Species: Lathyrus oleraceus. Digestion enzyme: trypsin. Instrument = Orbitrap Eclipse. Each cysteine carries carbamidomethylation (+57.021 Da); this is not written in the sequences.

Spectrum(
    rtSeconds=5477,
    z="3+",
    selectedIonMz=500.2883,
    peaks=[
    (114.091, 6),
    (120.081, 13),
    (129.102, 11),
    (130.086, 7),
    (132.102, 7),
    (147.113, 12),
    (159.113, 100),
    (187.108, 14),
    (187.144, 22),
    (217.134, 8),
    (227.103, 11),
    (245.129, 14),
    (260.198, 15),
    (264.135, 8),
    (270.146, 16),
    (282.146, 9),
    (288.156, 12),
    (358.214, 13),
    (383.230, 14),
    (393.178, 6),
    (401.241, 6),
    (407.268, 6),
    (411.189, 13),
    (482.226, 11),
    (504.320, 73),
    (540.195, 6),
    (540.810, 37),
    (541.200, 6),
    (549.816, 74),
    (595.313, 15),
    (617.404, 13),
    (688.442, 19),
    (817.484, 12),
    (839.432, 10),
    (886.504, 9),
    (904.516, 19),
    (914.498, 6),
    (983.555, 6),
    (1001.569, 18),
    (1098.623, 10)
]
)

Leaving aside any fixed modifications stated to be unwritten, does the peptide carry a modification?
No, none to report.

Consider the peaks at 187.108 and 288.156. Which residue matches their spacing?
The distance between the peaks is 101.048, which fits the residue mass of threonine (T), 101.048.

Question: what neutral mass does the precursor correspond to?
Mass (neutral) 1497.843 Da, computed as (m/z − 1.00728) × 3.

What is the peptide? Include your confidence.
SVTLPPSEALPFLK
ID confidence: 0.99

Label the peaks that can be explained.
120.081	immonium F
129.102	y1-H2O
130.086	y1-NH3
147.113	y1
159.113	a2
187.108	b2
217.134	internal-PF-CO
245.129	internal-PF
260.198	y2
264.135	internal-PPS-H2O
270.146	b3-H2O
282.146	internal-PPS
288.156	b3
358.214	internal-LPF
383.230	b4-H2O
401.241	b4
407.268	y3
411.189	internal-PPSE
482.226	internal-PPSEA
504.320	y4
540.810	y10-H2O++
549.816	y10++
595.313	internal-PPSEAL
617.404	y5
688.442	y6
817.484	y7
886.504	y8-H2O
904.516	y8
983.555	y9-H2O
1001.569	y9
1098.623	y10

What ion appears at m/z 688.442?
It is y6 at m/z 688.442: the last 6 residues (ALPFLK), charge 1+.

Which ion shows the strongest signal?
What appears at m/z 159.113 is a2, namely the first 2 residues (SV), charge 1+, minus CO.